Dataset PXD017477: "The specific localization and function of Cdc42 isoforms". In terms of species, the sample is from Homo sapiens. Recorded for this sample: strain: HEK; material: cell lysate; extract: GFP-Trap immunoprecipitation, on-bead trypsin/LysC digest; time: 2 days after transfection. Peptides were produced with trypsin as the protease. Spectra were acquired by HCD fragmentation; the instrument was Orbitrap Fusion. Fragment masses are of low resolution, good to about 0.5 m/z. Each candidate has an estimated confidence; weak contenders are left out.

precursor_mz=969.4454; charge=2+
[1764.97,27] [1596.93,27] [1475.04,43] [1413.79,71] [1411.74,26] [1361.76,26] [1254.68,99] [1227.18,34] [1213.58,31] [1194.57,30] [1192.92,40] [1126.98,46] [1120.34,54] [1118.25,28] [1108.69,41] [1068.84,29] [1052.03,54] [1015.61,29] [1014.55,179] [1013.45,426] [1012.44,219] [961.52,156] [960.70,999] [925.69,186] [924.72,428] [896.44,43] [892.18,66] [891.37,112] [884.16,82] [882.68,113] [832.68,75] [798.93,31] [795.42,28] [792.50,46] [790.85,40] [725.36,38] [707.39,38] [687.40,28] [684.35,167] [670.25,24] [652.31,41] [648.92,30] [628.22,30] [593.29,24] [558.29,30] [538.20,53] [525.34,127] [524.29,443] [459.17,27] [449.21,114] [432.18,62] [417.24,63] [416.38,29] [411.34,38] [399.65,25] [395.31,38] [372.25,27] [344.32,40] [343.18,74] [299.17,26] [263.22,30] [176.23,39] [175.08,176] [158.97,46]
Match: WRPEDAEEAEHRGAER - fairly confident, 90%
PTMs: none; Chemical formula: C80H120N28O29; Calculated mass: 1936.8776 Da; Precursor mass error: -0.7 ppm; Bond coverage: 6 of 15; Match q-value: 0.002; Protein: Histone RNA hairpin-binding protein (SLBP, Q14493); Protein positions: 40-55; Taxon: Homo sapiens; Residues the ladder does not order: W1-R2, P3-D5, A6-E8, A9-E10, H11-R12, G13-E15
Annotated peaks: y1 at 175.08 | y4 at 432.18 | y6 at 725.36 | y11 at 1254.68 | b2 at 343.18 | b5 at 684.35 | b8 at 1013.45 | b10 at 1213.58 | b15++ at 882.68 | y6-H2O at 707.39 | precursor-H2O++ at 960.70 | b8 iso1 at 1014.55